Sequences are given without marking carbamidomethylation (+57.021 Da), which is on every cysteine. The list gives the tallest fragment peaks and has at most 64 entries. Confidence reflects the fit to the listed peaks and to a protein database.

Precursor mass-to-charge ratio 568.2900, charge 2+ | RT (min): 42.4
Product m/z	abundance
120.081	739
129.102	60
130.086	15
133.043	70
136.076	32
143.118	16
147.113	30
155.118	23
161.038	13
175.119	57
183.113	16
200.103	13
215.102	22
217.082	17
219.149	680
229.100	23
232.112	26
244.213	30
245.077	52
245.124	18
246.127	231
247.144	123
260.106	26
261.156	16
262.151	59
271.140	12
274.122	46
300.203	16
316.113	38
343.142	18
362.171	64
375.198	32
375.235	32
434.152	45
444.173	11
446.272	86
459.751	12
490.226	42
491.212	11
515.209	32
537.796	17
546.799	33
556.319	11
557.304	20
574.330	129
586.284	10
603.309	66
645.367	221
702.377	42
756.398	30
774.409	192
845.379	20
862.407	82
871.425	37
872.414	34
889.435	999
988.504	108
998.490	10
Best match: FVDEAQAISR (0.99)
Modifications: none; Molecular formula: C49H78N14O17; Monoisotopic mass: 1134.5669 Da; Precursor mass error: -1.3 ppm; Matched intensity: 77%; Backbone bonds with an ion: 9 of 9; From protein: Actin, putative (EHI_008780, C4M0P2); Measured neutral mass: 1134.565 Da
Peak assignments: 175.119 = y1; 262.151 = y2; 375.235 = y3; 446.272 = y4; 574.330 = y5; 645.367 = y6; 774.409 = y7; 889.435 = y8; 988.504 = y9; 247.144 = b2; 362.171 = b3; 491.212 = b4; 245.124 = y2-NH3; 556.319 = y5-H2O; 557.304 = y5-NH3; 756.398 = y7-H2O; 871.425 = y8-H2O; 872.414 = y8-NH3; 219.149 = a2; 200.103 = internal AQ; 215.102 = internal VD; 217.082 = internal DE-CO; 245.077 = internal DE; 271.140 = internal AQA; 316.113 = internal DEA; 444.173 = internal DEAQ; 120.081 = immonium F
Another precursor seems to contribute: CLCVLDNNK, charge 2, m/z 568.27; its peaks: 147.113 = y1; 261.156 = y2; 274.122 = b2; 375.198 = y3; 434.152 = b3; 490.226 = y4; 603.309 = y5; 702.377 = y6; 862.407 = y7

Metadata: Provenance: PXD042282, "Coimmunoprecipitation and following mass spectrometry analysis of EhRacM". Material from Entamoeba histolytica HM-1:IMSS was analysed. Sample conditions: strain: HM-1:IMSS; material: trophozoites; genotype: empty vector (pEhEx-HA mock); treatment: DSP crosslinking; medium: BIS medium; extract: anti-HA co-immunoprecipitation eluate. Digest: trypsin. What were the spectra measured on? Orbitrap Fusion Lumos.